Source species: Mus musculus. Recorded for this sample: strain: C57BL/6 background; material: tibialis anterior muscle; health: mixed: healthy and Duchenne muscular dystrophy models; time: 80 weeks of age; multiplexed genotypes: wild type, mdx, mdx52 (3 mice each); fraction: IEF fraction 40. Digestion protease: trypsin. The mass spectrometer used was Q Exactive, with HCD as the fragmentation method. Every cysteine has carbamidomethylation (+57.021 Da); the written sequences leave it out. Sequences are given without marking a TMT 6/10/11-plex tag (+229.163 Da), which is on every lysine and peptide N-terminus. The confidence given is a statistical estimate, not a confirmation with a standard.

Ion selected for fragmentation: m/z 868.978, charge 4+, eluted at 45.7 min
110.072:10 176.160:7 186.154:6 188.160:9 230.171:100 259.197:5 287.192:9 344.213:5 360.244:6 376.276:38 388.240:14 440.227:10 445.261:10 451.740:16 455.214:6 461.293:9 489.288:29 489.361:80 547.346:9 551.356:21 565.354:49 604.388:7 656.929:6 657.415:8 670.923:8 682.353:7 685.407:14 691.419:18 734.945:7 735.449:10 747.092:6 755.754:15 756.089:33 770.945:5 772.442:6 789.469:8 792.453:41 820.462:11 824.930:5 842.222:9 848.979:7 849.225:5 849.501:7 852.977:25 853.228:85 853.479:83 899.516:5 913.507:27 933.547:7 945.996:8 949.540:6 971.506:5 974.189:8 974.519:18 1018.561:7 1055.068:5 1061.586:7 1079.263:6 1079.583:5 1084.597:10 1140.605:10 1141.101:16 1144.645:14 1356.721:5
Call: GTTPVSKPLEDIEARPDM(ox)QLESDLK 0.99
PTMs: oxidation on M18
Explained intensity: 71%
Bond coverage: 15 of 24
Taxon: Mus musculus
Observed mass: 3471.883 Da
Stretches of unproven order: P4-V5, P8-E10, I12-D17, M18-Q19
Assignments:
y1	376.276
y2	489.361
y3	604.388
y4	691.419
y5	820.462
y6	933.547
b1	287.192
b2	388.240
b3	489.288
b5	685.407
b6	772.442
b7++	565.354
b10++	734.945
b11++	792.453
b17+++	755.754
y8-CH4SO	1144.645
y10-CH4SO	1356.721
a1	259.197
a2	360.244
a3	461.293
a5	657.415
p-CH4SO++++	852.977
int ARPD	440.227
int PLED	455.214
whole tag	230.171
b10++ 13C	735.449
b17+++ 13C	756.089
p-CH4SO++++ 13C	853.228
p-CH4SO++++ 13C2	853.479